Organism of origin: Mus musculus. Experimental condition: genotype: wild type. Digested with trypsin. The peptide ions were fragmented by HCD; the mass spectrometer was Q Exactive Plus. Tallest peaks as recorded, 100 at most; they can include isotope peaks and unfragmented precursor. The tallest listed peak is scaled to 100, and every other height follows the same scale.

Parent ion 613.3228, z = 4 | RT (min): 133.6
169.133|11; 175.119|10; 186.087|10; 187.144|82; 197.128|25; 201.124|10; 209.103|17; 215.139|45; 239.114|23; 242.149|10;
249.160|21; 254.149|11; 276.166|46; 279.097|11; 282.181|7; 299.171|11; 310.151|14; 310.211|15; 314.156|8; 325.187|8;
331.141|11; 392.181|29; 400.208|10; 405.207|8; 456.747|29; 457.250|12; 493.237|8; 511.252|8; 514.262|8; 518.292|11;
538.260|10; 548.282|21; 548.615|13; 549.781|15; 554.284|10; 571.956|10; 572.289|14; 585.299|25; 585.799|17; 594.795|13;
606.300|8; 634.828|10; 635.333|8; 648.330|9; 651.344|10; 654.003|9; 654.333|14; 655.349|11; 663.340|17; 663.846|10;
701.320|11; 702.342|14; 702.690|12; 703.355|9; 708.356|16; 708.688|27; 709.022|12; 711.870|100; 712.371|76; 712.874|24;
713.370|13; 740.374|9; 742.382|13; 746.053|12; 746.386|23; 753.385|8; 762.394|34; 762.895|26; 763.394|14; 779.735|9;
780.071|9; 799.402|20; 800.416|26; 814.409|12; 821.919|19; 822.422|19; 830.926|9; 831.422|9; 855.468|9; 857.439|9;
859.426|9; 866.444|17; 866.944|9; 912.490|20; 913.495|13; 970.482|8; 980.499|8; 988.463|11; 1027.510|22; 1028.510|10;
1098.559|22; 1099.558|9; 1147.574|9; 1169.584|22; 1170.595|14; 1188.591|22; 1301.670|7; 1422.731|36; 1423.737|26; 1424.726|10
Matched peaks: y1 +R at 175.119, y2 +T at 276.166, y3 +E at 405.207, y4 +I at 518.292, y6 +SH(+57.02) at 799.402, y6(2+) at 400.208, y7 +L at 912.490, y7(2+) at 456.747, y8 +D at 1027.510, y8(2+) at 514.262, y9 +A at 1098.559, y9(2+) at 549.781, y10 +A at 1169.584, y10(2+) at 585.299, y11(2+) +V at 634.828, y12(2+) +G at 663.340, y13 +P at 1422.731, y13(2+) at 711.870, y14(2+) +T at 762.394, y15(2+) +H at 830.926, y15(3+) at 554.284, y16(2+) +A at 866.444, y18(2+) +DI at 980.499, y18(3+) at 654.003, y19(3+) +Y at 708.356, y20(3+) +L at 746.053, y21(3+) +T at 779.735, b2 +LT at 215.139, y12-H2O(2+) at 654.333, y14-H2O(2+) at 753.385, y15-H2O(2+) at 821.919, y16-H2O(2+) at 857.439, b2-H2O at 197.128, b3-H2O at 310.211, a2 at 187.144, int(LS) at 201.124, int(AH) at 209.103, int(HT) at 239.114, int(VAA) at 242.149, int(PGV) at 254.149, int(YD) at 279.097, int(GVAA) at 299.171, int(AHT) at 310.151, int(PGVA) at 325.187, int(LYD) at 392.181, int(PGVAAD) at 511.252, int(H(+57.02)IET) at 538.260, y7(2+) 13C at 457.250, y10(2+) 13C at 585.799, y11(2+) 13C at 635.333, y12(2+) 13C at 663.846, y19(3+) 13C at 708.688, y19(3+) 13C2 at 709.022, y13(2+) 13C at 712.371, y13(2+) 13C2 at 712.874, y13(2+) 13C3 at 713.370, y20(3+) 13C at 746.386, y14(2+) 13C at 762.895, y14(2+) 13C2 at 763.394, y21(3+) 13C at 780.071, y15-H2O(2+) 13C at 822.422, y15(2+) 13C at 831.422, y16(2+) 13C at 866.944, y7 13C at 913.495, y8 13C at 1028.510, y9 13C at 1099.558, y10 13C at 1170.595, y13 13C at 1423.737
Shortlist:
  LTLYDIAHTPGVAADLSH(+57.02)IETR (prob. 55%)